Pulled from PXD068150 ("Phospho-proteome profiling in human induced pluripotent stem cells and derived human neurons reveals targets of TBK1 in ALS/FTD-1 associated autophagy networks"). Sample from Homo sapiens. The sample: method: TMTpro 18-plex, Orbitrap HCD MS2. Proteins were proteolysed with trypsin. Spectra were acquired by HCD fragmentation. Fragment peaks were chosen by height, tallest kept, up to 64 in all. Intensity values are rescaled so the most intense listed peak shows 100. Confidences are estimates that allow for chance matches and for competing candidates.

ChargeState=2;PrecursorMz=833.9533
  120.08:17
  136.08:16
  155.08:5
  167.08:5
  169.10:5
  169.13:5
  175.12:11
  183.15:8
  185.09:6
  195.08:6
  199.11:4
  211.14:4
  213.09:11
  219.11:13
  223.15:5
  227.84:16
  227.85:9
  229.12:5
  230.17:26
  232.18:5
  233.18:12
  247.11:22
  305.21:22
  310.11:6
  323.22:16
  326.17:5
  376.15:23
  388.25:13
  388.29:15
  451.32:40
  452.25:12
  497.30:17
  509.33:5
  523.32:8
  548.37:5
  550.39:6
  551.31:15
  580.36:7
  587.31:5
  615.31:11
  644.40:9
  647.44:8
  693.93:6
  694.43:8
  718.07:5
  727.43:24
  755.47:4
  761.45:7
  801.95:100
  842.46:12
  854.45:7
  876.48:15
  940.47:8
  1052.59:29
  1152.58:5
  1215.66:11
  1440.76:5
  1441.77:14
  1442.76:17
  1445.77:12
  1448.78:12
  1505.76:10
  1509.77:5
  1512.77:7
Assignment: [TMTpro]-M[Oxidation]YPIDFEK[TMTpro], near certain
Elemental formula: C65[13C]14H121N11[15N]4O21S
Share of listed intensity explained: 46%
Bond coverage: 6 of 7
Protein: Ubiquitin-like modifier-activating enzyme 1 (UBA1, P22314)
Protein positions: 844-851
Observed mass: 1665.892 Da
Order not fixed by the main ion series: P3-I4
Peak annotations: y1 451.32; y2 580.36; y3 727.43; y4 842.46; y6 1052.59; y7 1215.66; b1 452.25; b2 615.31; b5 940.47; b2-CH4SO 551.31; b4-CH4SO 761.45; b5-CH4SO 876.48; b7-CH4SO 1152.58; a2 587.31; precursor-CH4SO(2+) 801.95; int PID 326.17; imm(F) 120.08; imm(Y) 136.08; intact tag 305.21